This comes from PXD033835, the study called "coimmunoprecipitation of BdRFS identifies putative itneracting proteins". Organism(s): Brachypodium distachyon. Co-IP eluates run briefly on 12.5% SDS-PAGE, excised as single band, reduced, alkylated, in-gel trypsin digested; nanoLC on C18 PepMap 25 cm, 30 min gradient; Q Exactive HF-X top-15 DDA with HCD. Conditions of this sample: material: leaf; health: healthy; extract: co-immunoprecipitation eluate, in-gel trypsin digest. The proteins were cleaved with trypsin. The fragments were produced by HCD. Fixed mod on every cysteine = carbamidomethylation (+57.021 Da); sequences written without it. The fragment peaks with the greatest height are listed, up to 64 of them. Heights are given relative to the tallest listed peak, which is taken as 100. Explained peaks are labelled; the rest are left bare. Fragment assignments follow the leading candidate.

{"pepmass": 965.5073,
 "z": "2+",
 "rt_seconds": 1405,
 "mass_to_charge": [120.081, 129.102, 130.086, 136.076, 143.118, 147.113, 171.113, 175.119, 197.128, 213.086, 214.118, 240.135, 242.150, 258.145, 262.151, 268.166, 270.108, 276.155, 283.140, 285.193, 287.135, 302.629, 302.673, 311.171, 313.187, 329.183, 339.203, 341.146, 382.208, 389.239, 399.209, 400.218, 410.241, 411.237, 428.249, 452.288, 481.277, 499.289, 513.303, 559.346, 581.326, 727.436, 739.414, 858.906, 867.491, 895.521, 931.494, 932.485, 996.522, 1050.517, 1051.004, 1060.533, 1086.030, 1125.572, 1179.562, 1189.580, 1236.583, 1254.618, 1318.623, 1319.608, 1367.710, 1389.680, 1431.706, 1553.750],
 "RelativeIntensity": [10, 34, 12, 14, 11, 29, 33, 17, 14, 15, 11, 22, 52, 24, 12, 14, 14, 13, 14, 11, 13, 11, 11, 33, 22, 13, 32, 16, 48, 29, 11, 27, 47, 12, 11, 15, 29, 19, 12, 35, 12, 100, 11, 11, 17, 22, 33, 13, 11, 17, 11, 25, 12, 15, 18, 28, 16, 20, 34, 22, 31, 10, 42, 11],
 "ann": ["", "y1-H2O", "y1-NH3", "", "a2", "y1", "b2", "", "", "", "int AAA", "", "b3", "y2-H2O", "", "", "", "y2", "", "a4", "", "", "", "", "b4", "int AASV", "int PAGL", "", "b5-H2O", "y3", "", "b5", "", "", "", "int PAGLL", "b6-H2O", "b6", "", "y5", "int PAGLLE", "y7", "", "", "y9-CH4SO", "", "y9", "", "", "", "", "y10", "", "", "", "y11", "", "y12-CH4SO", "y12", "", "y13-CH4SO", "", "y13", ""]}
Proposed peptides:
#1 VAAASVLEEEGM(ox)PAGLLEK, probability 90%
Modifications: oxidation on M12
Elemental formula: C83H140N20O30S
Theoretical neutral mass: 1928.9765 Da
Mass error: +12.2 ppm
Bonds covered: 14 of 18
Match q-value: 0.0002
Protein: 6-phosphogluconate dehydrogenase, decarboxylating (BRADI_1g54350v3, A0A2K2DRD6)
Position in protein: 398-416
Precursor neutral mass: 1929.000 Da